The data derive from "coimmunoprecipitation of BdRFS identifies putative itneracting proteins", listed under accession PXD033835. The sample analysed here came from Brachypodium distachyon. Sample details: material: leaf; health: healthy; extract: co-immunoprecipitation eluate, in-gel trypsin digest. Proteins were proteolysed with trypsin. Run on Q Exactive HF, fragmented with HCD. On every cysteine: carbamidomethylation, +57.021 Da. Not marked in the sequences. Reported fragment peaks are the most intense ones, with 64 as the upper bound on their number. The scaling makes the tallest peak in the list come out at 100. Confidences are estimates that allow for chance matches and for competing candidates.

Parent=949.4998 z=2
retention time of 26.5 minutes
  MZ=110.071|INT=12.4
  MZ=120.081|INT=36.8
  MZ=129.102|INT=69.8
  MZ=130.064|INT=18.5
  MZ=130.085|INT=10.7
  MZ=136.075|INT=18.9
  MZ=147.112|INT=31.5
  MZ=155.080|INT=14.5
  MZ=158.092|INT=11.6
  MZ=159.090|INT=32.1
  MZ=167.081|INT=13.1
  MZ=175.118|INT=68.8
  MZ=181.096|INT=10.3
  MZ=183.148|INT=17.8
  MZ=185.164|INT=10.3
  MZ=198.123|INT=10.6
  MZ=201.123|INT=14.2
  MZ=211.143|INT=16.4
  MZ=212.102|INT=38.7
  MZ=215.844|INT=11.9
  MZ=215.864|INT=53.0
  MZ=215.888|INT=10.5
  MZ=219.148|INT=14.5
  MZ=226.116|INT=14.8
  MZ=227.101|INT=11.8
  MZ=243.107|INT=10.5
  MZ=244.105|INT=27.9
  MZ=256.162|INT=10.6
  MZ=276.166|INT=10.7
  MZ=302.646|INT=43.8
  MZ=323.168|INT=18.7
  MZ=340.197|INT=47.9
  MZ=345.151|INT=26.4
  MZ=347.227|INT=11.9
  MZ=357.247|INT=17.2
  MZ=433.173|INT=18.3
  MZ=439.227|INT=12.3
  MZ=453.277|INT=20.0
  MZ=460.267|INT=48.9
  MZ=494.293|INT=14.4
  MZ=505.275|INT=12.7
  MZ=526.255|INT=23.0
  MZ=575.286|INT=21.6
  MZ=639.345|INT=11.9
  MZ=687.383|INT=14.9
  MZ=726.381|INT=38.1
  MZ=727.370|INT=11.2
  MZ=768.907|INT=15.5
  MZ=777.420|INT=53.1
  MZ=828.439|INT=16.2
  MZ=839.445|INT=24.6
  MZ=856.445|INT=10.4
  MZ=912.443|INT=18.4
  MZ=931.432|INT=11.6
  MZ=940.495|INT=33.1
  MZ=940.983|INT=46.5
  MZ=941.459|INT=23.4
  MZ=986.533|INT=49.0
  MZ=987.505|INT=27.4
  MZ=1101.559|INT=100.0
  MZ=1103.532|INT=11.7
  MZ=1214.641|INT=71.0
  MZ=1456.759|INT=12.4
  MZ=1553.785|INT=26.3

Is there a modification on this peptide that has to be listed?
No.

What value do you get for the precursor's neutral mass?
Subtract 1.00728 from the m/z and multiply the result by 2: 1896.985 Da.

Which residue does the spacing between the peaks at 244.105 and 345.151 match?
The two peaks differ by 101.046; this matches threonine (T), residue mass 101.048.

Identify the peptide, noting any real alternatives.
WGTPNKIDFLSLSYTR, 0.99

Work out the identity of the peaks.
1101.559: y9 | 1214.641: y10 | 175.118: y1 | 777.420: y13²⁺ | 986.533: y8 | 340.197: internal PNK | 940.983: parent-NH3²⁺ | 212.102: internal PN | 726.381: y6 | 120.081: imm(F) | 940.495: parent-H2O²⁺ | 159.090: imm(W) | 244.105: b2 | 345.151: b3 | 526.255: y4 | 453.277: internal PNKI | 136.075: imm(Y) | 912.443: b8 | 768.907: y13-NH3²⁺ | 201.123: internal LS | 1456.759: y12 | 439.227: y3 | 639.345: y5 | 158.092: y1-NH3 | 276.166: y2 | 856.445: y15²⁺